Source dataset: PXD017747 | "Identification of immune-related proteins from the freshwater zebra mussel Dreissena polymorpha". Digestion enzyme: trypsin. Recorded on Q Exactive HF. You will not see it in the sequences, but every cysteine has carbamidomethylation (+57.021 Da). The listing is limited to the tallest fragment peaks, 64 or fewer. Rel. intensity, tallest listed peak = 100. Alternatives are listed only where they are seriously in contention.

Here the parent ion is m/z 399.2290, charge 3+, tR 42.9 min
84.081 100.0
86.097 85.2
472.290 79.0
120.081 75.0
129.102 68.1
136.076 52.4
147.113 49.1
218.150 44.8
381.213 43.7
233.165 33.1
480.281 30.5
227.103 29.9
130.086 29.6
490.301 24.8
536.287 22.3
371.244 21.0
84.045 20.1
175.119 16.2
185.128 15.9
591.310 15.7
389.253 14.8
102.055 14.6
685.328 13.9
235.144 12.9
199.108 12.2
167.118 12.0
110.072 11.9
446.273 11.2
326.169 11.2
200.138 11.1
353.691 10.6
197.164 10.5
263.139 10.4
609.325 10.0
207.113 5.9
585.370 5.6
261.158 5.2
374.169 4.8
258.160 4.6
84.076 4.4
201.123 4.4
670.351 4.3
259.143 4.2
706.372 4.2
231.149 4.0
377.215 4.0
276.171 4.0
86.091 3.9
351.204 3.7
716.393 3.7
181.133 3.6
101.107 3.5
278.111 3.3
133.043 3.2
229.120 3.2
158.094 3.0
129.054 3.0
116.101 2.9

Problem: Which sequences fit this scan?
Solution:
1. KFLTPEVYAK | 0.99

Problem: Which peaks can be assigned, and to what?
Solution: {"147.11": "y1", "218.15": "y2", "381.21": "y3", "480.28": "y4", "609.33": "y5", "706.37": "y6", "353.69": "y6^2", "276.17": "b2", "389.25": "b3", "490.30": "b4", "716.39": "b6", "129.10": "y1-H2O", "130.09": "y1-NH3", "200.14": "y2-H2O", "201.12": "y2-NH3", "591.31": "y5-H2O", "258.16": "b2-H2O", "259.14": "b2-NH3", "371.24": "b3-H2O", "472.29": "b4-H2O", "101.11": "a1", "199.11": "internal TP", "227.10": "internal PE", "229.12": "internal EV", "233.17": "internal FL-CO", "235.14": "internal VY-CO", "261.16": "internal FL", "263.14": "internal VY", "326.17": "internal PEV", "84.05": "imm E-H2O", "84.08": "imm K-NH3", "86.10": "imm L/I", "102.06": "imm E", "120.08": "imm F", "136.08": "imm Y"}

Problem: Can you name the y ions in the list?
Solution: y1, y2, y3, y4, y5 and y6.